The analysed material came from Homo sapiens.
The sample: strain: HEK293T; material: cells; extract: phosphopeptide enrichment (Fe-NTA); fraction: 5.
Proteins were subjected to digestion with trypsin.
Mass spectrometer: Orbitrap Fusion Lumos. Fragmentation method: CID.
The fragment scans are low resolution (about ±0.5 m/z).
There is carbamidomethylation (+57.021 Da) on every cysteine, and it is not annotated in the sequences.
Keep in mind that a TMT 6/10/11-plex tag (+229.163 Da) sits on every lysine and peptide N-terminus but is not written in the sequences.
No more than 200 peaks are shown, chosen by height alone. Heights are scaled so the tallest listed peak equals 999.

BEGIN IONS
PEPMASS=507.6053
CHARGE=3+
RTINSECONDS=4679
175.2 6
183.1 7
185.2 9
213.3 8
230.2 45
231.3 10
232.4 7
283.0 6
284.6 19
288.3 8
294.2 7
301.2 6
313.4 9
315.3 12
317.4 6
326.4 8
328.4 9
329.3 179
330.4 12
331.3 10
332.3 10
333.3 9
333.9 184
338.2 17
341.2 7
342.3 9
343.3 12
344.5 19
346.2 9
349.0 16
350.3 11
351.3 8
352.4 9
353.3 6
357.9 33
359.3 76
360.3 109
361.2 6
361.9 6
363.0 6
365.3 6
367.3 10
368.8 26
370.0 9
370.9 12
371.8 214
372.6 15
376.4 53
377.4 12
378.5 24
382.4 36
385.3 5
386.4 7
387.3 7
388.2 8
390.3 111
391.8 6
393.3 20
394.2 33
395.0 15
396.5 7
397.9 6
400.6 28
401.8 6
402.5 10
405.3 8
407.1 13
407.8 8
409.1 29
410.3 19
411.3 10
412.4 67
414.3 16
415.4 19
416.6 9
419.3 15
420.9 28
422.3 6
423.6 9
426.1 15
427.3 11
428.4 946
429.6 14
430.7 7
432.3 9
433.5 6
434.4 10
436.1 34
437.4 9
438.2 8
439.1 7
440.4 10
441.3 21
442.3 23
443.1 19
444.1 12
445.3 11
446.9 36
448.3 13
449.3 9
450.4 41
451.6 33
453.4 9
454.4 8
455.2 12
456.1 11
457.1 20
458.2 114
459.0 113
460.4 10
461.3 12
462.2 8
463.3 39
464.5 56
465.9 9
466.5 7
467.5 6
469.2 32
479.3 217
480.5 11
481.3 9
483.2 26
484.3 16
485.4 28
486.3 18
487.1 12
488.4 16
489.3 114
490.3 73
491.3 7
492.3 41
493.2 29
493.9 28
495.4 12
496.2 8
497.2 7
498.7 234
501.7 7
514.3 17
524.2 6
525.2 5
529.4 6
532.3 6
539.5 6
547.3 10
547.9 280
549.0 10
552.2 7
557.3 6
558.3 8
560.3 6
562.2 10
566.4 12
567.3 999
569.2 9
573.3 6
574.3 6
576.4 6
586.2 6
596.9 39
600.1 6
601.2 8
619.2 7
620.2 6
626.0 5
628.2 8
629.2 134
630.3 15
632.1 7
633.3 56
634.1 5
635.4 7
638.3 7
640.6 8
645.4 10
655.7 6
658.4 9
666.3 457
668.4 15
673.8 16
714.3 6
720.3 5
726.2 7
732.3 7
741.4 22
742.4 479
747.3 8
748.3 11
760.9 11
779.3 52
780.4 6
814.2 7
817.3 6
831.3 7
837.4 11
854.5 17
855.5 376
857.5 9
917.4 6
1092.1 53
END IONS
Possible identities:
- NGIDILVGT(ph)PGR (confidence 99%)
PTMs: phosphorylation on T9
Formula: C60[13C]4H111N17[15N]O22P
Explained intensity: 57%
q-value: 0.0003
Neutral mass: 1519.794 Da
Stretches of unproven order: N1-D4, G8-T9, P10-R12
Ions assigned: {"329.3": "y3", "333.9": "y6(2+)", "371.8": "b5(2+)", "390.3": "y7(2+)", "428.4": "b6(2+)", "446.9": "y8(2+)", "469.2": "y5-H3PO4", "492.3": "y4-H2O", "547.9": "b9-H3PO4(2+)", "567.3": "y5", "629.2": "b4", "630.3": "b4 M+1", "666.3": "y6", "742.4": "b5", "779.3": "y7", "780.4": "y7 M+1", "855.5": "b6"}